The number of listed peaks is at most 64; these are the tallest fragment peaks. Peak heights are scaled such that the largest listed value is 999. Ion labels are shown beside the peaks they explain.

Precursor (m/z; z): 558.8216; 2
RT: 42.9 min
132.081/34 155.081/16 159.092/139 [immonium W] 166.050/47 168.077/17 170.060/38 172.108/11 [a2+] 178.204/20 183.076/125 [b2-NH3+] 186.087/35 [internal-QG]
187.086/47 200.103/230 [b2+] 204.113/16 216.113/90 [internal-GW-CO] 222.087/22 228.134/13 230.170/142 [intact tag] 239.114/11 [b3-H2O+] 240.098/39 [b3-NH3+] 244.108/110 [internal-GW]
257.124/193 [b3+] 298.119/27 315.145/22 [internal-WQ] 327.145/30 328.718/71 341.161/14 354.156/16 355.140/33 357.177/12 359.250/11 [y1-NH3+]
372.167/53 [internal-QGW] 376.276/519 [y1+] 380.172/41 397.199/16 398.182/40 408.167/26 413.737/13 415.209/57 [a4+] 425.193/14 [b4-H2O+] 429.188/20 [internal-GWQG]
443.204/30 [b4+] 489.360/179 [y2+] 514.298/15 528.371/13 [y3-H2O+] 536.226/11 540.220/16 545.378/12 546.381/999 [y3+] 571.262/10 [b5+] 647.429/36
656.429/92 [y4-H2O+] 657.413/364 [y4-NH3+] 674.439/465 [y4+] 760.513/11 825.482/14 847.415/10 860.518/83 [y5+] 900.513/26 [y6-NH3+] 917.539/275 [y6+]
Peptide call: AQGWQGLK[TMT6plex] (confidence 0.99)
PTMs: a TMT 6/10/11-plex tag on K8
Calculated monoisotopic mass: 1115.6290 Da
Precursor mass error: -0.3 ppm
Cleavages seen: 6 of 7
Protein: Peptidyl-prolyl cis-trans isomerase D (Ppid, Q9CR16)
Position in protein: 314-321
Taxon: Mus musculus
Neutral mass: 1115.629 Da
Stretches of unproven order: A1-Q2

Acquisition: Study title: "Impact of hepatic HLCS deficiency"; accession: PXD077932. Sample species: Mus musculus. Protease used: trypsin. Run on Orbitrap Fusion Lumos, fragmented with HCD.